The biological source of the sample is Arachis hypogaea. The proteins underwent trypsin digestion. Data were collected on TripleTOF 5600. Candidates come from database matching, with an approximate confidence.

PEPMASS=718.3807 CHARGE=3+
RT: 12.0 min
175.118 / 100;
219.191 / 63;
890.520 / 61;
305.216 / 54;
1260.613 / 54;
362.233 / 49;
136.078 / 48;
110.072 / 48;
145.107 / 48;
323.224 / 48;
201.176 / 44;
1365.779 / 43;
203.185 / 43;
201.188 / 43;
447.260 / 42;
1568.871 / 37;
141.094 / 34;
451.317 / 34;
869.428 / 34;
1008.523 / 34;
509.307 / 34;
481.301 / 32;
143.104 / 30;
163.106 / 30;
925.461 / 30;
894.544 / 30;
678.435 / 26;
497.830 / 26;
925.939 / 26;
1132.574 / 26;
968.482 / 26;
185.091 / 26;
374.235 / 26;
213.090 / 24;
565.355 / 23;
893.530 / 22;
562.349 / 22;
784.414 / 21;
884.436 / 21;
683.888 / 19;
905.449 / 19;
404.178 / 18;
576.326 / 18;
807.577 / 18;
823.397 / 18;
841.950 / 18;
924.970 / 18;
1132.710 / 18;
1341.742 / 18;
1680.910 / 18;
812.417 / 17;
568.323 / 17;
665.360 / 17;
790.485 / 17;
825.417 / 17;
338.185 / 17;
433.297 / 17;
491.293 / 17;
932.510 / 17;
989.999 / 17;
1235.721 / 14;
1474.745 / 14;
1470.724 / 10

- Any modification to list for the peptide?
  Yes. Modification entry: an iTRAQ 8-plex tag on the N-terminus and an iTRAQ 8-plex tag on K11.

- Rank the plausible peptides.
  1. [iTRAQ8plex]-GFSSEGYIDGK[iTRAQ8plex]NDR (near certain)

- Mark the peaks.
  y1: 175.118
b9: 1260.613
b1: 362.233
immonium Y: 136.078
y5++: 447.260
b6: 869.428
y6: 1008.523
b2: 509.307
a2: 481.301
a5: 784.414
b5: 812.417
b4-H2O: 665.360
b2-H2O: 491.293
b13++: 989.999
y10: 1470.724